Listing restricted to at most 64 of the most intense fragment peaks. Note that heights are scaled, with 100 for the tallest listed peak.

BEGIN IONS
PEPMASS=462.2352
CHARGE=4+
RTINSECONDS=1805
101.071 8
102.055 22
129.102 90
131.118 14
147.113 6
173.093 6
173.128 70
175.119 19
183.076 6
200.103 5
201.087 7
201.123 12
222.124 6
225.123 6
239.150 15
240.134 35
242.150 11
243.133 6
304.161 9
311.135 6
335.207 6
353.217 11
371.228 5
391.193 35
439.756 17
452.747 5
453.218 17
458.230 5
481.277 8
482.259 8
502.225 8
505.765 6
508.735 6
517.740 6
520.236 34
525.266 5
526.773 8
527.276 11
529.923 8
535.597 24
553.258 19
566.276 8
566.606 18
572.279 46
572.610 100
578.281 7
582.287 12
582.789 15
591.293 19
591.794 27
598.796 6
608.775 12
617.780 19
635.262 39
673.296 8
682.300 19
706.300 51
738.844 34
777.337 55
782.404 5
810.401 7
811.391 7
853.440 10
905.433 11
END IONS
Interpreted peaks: 175.119: y1 +R, 304.161: y2 +E, 391.193: y3 +S, 520.236: y4 +E, 635.262: y5 +D, 706.300: y6 +A, 777.337: y7 +A, 905.433: y8 +K, 453.218: y8^2, 517.740: y9^2 +E, 553.258: y10^2 +A, 617.780: y11^2 +E, 682.300: y12^2 +E, 738.844: y13^2 +L, 535.597: y14^3 +K, 578.281: y15^3 +Q, 242.150: b2 +LQ, 502.225: y4-H2O, 508.735: y9-H2O^2, 608.775: y11-H2O^2, 673.296: y12-H2O^2, 225.123: b2-NH3, 353.217: b3-NH3, 173.093: int EA-CO, 183.076: int EA-H2O, 201.087: int EA, 243.133: int LE, 371.228: int KLE, 101.071: imm. Q, 102.055: imm. E
Plausible peptides: {"LQKLEEAEKAADESER": "high"}
Modifications: none
Theoretical neutral mass: 1844.9116 Da
Precursor mass error: +0.1 ppm
Intensity explained: 45%
Bond coverage: 15 of 15
Precursor neutral mass: 1844.912 Da
Order taken from the database: none

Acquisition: The sample originates from Homo sapiens. Note that fragmentation was by HCD.